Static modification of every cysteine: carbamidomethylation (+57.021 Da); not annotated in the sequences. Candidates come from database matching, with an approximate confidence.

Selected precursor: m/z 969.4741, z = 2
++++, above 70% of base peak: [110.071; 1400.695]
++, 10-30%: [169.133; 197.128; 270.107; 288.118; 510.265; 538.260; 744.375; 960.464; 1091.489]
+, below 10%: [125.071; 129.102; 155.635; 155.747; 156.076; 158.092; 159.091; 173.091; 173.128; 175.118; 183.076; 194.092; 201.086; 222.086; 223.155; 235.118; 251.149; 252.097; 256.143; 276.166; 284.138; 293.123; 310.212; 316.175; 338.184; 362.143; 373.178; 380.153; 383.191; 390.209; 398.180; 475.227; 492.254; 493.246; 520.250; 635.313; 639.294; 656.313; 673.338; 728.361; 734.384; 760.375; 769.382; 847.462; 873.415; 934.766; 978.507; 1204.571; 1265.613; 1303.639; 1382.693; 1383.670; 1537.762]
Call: EASLHPVLMSEAPWNTR
Estimated confidence: 99%
Modified residues: none
Formula: C85H132N24O26S
Monoisotopic mass: 1936.9465 Da
Precursor error: -6.6 ppm
Matched intensity: 83%
Bonds covered: 14 of 16
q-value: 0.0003
Precursor neutral mass: 1936.934 Da
Stretches of unproven order: E1-A2, P13-W14
Fragment assignments:
110.071 → immonium H
158.092 → y1-NH3
159.091 → immonium W
169.133 → int(PV-CO)
173.091 → a2
175.118 → y1
183.076 → b2-H2O
197.128 → int(PV)
201.086 → b2
223.155 → int(LH-CO)
235.118 → int(HP)
251.149 → int(LH)
256.143 → int(PW-CO)
270.107 → b3-H2O
276.166 → y2
284.138 → int(PW)
288.118 → b3
310.212 → int(PVL)
373.178 → y3-NH3
383.191 → b4-H2O
390.209 → y3
398.180 → int(PWN)
510.265 → a5
520.250 → b5-H2O
538.260 → b5
635.313 → b6
656.313 → y5-NH3
673.338 → y5
734.384 → b7
744.375 → y6
760.375 → y13-H2O²⁺
769.382 → y13²⁺
847.462 → b8
873.415 → y7
978.507 → b9
1091.489 → y9
1204.571 → y10
1265.613 → b12
1303.639 → y11
1382.693 → y12-H2O
1383.670 → y12-NH3
1400.695 → y12
1537.762 → y13

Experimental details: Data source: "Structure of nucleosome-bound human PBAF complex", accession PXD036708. The sample under study is from Homo sapiens. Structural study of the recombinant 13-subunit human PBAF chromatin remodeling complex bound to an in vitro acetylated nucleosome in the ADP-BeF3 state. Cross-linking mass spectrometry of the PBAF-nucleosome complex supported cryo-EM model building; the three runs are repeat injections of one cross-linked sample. Sample conditions: strain: Expi293F; material: purified recombinant PBAF complex bound to acetylated nucleosome; treatment: DSS cross-linking with ADP-BeF3. Enzyme: trypsin. Fragmentation: HCD; instrument: Q Exactive.